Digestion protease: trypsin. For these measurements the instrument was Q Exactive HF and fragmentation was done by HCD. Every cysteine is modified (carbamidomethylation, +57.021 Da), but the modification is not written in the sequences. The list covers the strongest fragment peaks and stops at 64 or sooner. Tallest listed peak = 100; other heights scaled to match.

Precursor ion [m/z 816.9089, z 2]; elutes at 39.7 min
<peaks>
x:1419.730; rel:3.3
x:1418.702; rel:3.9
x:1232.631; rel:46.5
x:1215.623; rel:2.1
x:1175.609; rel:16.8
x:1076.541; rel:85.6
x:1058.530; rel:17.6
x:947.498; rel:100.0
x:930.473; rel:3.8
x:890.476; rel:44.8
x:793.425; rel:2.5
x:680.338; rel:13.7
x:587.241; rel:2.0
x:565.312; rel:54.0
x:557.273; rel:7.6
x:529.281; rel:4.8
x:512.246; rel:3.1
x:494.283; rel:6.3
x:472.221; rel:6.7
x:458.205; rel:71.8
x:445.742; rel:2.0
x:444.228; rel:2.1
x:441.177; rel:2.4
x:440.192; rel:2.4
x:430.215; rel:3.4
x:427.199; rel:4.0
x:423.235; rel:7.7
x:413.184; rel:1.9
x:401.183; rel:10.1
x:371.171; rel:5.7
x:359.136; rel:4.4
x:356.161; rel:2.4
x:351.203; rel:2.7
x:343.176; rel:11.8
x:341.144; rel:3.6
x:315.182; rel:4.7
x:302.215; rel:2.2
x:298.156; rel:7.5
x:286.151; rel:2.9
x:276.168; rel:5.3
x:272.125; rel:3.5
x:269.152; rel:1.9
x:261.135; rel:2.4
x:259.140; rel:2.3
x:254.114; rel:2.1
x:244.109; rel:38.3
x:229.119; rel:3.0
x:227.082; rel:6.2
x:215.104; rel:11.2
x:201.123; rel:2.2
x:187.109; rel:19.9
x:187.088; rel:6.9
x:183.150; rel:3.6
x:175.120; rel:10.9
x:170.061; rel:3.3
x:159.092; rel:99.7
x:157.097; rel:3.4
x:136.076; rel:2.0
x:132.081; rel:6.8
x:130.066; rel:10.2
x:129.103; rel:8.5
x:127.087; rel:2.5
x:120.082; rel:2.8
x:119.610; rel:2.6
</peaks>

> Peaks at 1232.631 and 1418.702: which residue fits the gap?
The gap comes to 186.071. The residue that fits is tryptophan (W), residue mass 186.079.

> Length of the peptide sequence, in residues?
15 residues.

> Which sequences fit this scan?
DVWGVEGPIDAAFTR
Reliability: secure, 99%

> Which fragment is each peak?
[(120.082, "immonium F"), (129.103, "internal GV-CO"), (157.097, "internal GV"), (159.092, "immonium W"), (175.120, "y1"), (187.109, "a2"), (201.123, "internal VE-CO"), (215.104, "b2"), (229.119, "internal VE"), (244.109, "internal WG"), (259.140, "y2-NH3"), (276.168, "y2"), (343.176, "internal VWG"), (401.183, "b3"), (423.235, "y3"), (440.192, "b4-H2O"), (445.742, "y8^2"), (458.205, "b4"), (472.221, "internal WGVE"), (529.281, "a5"), (557.273, "b5"), (565.312, "y5"), (680.338, "y6"), (793.425, "y7"), (890.476, "y8"), (930.473, "y9-NH3"), (947.498, "y9"), (1058.530, "y10-H2O"), (1076.541, "y10"), (1175.609, "y11"), (1232.631, "y12"), (1418.702, "y13")]